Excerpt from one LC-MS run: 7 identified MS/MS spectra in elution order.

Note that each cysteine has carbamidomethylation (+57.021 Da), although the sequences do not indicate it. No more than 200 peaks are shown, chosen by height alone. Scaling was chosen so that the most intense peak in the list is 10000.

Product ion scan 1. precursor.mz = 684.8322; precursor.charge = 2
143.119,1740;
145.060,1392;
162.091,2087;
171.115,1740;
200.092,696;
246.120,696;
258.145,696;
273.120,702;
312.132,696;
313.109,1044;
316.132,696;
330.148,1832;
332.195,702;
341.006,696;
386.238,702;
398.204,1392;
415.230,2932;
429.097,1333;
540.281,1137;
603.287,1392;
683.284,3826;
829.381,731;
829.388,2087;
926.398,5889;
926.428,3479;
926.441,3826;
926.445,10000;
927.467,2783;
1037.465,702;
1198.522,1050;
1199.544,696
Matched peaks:
* 386.238 = y4
* 603.287 = y6 +GC
* 829.388 = y8 +PE
* 926.441 = y9 +P
* 171.115 = b2 +GI
* 258.145 = b3 +S
* 540.281 = b6 +GQP
* 1037.465 = y10-NH3
* 143.119 = a2
* 273.120 = internal SGQ
Possible sequences:
* GISGQPPEGCAAPK (90%)
Modified residues: only the fixed ones | Formula: C57H93N17O20S | Mass error: -0.4 ppm | Intensity explained: 25% | From protein: AKAP3 isoform 1 (AKAP3, A0A6D2XEQ1) | Precursor neutral mass: 1367.650 Da

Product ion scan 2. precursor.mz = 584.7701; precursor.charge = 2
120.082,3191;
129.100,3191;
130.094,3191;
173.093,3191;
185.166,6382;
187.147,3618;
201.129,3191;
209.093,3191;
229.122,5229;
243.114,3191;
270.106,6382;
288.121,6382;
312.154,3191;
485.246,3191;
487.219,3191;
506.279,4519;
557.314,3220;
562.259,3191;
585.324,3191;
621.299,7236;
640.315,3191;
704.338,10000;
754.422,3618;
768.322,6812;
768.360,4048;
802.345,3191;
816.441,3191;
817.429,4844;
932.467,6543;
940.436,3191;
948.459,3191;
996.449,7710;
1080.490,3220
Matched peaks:
* 506.279 = y4
* 621.299 = y5 +D
* 996.449 = y8 +DIM(+15.99)
* 173.093 = b2 +AT
* 288.121 = b3 +D
* 817.429 = y7-CH4SO
* 270.106 = b3-H2O
Possible sequences:
* ATDIM(+15.99)DAM(+15.99)LR (90%)
Modified residues: oxidation on M5 and oxidation on M8 | Formula: C46H81N13O18S2 | Mass error: -0.6 ppm | Intensity explained: 28% | From protein: AKAP3 isoform 1 (AKAP3, A0A6D2XEQ1) | Precursor neutral mass: 1167.526 Da

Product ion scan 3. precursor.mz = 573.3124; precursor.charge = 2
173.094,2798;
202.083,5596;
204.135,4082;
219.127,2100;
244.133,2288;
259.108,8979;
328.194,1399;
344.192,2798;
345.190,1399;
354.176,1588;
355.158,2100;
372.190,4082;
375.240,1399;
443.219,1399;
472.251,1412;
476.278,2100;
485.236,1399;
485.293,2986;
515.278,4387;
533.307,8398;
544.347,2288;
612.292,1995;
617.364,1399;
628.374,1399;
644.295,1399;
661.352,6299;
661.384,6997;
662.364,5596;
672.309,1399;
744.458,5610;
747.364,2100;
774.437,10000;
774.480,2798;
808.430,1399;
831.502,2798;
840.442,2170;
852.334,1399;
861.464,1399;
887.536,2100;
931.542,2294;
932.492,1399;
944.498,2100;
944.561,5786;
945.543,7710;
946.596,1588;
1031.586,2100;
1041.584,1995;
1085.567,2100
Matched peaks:
* 375.240 = y3 +SIR
* 476.278 = y4 +T
* 533.307 = y5 +G
* 661.352 = y6 +Q
* 774.437 = y7 +L
* 887.536 = y8 +L
* 944.561 = y9 +G
* 1031.586 = y10 +S
* 202.083 = b2 +NS
* 259.108 = b3 +G
* 372.190 = b4 +L
* 354.176 = b4-H2O
* 355.158 = b4-NH3
* 840.442 = b9-H2O
* 344.192 = a4
Possible sequences:
* NSGLLQGTSIR (90%)
Modified residues: none | Formula: C47H84N16O17 | Mass error: -8.5 ppm | Intensity explained: 44% | From protein: EF-hand domain-containing family member C2 (EFHC2, H2QYH8) | Precursor neutral mass: 1144.610 Da

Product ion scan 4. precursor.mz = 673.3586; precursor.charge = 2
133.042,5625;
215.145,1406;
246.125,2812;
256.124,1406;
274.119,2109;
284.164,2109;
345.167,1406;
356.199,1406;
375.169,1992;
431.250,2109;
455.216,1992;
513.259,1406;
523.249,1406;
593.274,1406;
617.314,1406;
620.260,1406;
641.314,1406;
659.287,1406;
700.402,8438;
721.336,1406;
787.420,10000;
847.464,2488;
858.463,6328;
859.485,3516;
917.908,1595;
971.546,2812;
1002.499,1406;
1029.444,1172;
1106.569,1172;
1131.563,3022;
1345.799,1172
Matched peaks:
* 431.250 = y4
* 700.402 = y7 +PTA
* 787.420 = y8 +S
* 858.463 = y9 +A
* 971.546 = y10 +L
* 1131.563 = y11 +C
* 375.169 = b3 +TLC
* 246.125 = internal LC-CO
* 274.119 = internal LC
* 133.042 = imm. C(cam)
Possible sequences:
* TLCLASPTAANVK (90%)
Modified residues: only the fixed ones | Formula: C57H100N16O19S | Mass error: -3.3 ppm | Intensity explained: 57% | Precursor neutral mass: 1344.703 Da

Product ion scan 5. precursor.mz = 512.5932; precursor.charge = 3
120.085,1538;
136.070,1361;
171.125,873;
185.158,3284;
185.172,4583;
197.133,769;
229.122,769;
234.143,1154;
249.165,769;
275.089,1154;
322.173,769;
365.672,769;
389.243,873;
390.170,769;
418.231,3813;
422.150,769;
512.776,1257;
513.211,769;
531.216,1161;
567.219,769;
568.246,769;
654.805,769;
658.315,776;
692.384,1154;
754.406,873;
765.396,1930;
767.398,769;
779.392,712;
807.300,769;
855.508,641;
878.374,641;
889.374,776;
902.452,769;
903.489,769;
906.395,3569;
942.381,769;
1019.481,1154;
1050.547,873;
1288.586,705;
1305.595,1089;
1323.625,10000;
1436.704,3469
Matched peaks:
* 234.143 = y2 +SK
* 418.231 = y4 +PS
* 1323.625 = y11
* 1436.704 = y12 +L
* 1019.481 = b8
* 422.150 = internal CNF
Possible sequences:
* VLCNFHTFVPSSK (90%)
Modified residues: only the fixed ones | Formula: C70H106N18O19S | Mass error: -1.6 ppm | Intensity explained: 33% | Precursor neutral mass: 1534.758 Da

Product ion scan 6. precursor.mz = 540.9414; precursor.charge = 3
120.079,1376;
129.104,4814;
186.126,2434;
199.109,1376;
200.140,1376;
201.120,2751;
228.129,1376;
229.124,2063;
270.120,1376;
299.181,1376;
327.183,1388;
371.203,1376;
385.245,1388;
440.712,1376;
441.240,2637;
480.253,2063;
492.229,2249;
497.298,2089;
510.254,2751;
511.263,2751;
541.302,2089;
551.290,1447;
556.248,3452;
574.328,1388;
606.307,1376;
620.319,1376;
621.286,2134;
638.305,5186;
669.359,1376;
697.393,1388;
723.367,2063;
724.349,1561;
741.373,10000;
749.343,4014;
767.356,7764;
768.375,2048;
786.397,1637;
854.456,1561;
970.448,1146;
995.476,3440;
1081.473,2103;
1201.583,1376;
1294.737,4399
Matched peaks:
* 510.254 = y4
* 638.305 = y5 +Q
* 767.356 = y6 +E
* 995.476 = y8 +DL
* 186.126 = b2 +GK
* 497.298 = b5 +PTL
* 741.373 = b7 +ED
* 854.456 = b8 +L
* 129.104 = y1-H2O
* 621.286 = y5-NH3
* 749.343 = y6-H2O
* 723.367 = b7-H2O
* 724.349 = b7-NH3
* 120.079 = imm. F
Possible sequences:
* GKPTLEDLEQFSEK (90%)
Modified residues: none | Formula: C71H113N17O26 | Mass error: -1.2 ppm | Intensity explained: 49% | Precursor neutral mass: 1619.802 Da

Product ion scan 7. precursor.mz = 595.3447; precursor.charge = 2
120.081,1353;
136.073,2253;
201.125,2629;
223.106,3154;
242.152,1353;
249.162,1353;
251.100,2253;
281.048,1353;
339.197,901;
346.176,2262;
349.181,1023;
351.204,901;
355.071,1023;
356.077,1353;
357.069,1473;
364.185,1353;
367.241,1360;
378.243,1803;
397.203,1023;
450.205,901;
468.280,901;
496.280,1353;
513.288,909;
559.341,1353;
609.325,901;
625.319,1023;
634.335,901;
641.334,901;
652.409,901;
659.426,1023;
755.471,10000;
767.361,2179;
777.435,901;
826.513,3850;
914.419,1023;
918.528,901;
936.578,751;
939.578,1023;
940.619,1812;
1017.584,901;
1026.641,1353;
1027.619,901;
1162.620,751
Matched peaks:
* 559.341 = y5
* 755.471 = y7 +PV
* 378.243 = y7^2
* 826.513 = y8 +A
* 939.578 = y9 +L
* 251.100 = b2 +YS
* 364.185 = b3 +L
* 346.176 = b3-H2O
* 223.106 = a2
* 136.073 = imm. Y
Possible sequences:
* YSLAPVAVELK (90%)
Modified residues: none | Formula: C56H92N12O16 | Mass error: -0.5 ppm | Intensity explained: 43% | Precursor neutral mass: 1188.675 Da

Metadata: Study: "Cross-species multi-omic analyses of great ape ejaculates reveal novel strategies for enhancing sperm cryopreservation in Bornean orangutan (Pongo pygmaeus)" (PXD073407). Species in the dataset: Pan troglodytes and Pongo pygmaeus. Experimental condition: material: sperm cells. Digestion was done with trypsin. For these measurements the instrument was Orbitrap Fusion.